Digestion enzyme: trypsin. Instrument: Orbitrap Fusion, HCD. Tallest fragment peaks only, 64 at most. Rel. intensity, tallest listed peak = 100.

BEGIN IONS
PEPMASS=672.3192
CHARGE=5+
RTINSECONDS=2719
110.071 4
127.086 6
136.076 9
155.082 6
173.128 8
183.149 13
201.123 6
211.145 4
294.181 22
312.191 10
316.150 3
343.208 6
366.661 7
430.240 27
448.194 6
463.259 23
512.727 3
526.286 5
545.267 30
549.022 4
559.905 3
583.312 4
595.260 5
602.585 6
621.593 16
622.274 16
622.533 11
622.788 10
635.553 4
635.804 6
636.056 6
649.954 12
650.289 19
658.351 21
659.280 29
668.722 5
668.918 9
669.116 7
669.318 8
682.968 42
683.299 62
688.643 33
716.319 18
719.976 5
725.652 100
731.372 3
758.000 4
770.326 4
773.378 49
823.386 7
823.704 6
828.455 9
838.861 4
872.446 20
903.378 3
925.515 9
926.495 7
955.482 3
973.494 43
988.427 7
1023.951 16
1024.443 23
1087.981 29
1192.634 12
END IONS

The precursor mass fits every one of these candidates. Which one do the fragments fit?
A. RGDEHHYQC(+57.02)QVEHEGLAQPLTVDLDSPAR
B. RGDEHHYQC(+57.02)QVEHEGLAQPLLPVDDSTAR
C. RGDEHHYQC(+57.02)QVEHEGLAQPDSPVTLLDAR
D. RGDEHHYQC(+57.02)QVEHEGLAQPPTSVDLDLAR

Option A: RGDEHHYQC(+57.02)QVEHEGLAQPLTVDLDSPAR. Match counts for b and y ions: 22 for A, 16 for B, 16 for C and 16 for D.

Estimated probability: 99%
Fragment assignments: imm. H 110.071; imm. Y 136.076; internal TV-CO 173.128; internal PL-CO 183.149; internal TV 201.123; internal PL 211.145; internal PLT-H2O 294.181; internal PLT 312.191; internal TVD 316.150; y3+ 343.208; b6++ 366.661; y4+ 430.240; b7++ 448.194; internal PLTVD 526.286; y5+ 545.267; y11-H2O++ 583.312; b5+ 595.260; b14+++ 602.585; b15+++ 621.593; y6+ 658.351; b16+++ 659.280; parent-H2O^5 668.722; parent-NH3^5 668.918; parent-NH3^5 isotope 669.116; parent-NH3^5 2nd isotope 669.318; b17+++ 682.968; b17+++ isotope 683.299; b18+++ 725.652; b19+++ 758.000; b12++ 770.326; y7+ 773.378; b13++ 838.861; y8+ 872.446; b14++ 903.378; y9-H2O+ 955.482; y9+ 973.494; b16++ 988.427; b17++ 1023.951; b18++ 1087.981